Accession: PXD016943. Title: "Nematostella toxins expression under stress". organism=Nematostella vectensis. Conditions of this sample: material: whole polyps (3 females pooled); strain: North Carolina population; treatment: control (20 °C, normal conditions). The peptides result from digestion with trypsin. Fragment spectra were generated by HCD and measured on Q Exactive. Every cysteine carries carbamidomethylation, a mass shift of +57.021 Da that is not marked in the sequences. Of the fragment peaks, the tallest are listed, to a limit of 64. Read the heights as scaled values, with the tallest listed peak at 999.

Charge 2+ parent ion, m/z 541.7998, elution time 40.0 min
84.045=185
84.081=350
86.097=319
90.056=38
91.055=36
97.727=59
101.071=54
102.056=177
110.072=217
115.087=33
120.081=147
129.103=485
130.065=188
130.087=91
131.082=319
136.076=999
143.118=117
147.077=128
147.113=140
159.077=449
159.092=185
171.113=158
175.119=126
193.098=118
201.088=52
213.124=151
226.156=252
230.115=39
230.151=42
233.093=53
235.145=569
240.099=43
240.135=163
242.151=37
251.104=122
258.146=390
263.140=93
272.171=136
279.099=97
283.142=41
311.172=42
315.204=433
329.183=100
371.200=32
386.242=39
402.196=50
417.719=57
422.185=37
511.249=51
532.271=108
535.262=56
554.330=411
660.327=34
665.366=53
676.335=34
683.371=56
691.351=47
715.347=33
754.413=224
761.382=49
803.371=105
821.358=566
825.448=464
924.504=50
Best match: ASAVAAEPAAPK - 0.70 / ASAVAEAPAAPK - 0.25
Fragment annotation, assuming the first:
mz,ion
147.113,y1
315.204,y3
386.242,y4
683.371,y7
754.413,y8
159.077,b2
230.115,b3
329.183,b4
129.103,y1-H2O
130.087,y1-NH3
226.156,y2-H2O
665.366,y7-H2O
311.172,b4-H2O
131.082,a2
84.045,E-H2O immonium
84.081,K-NH3 immonium
102.056,E immonium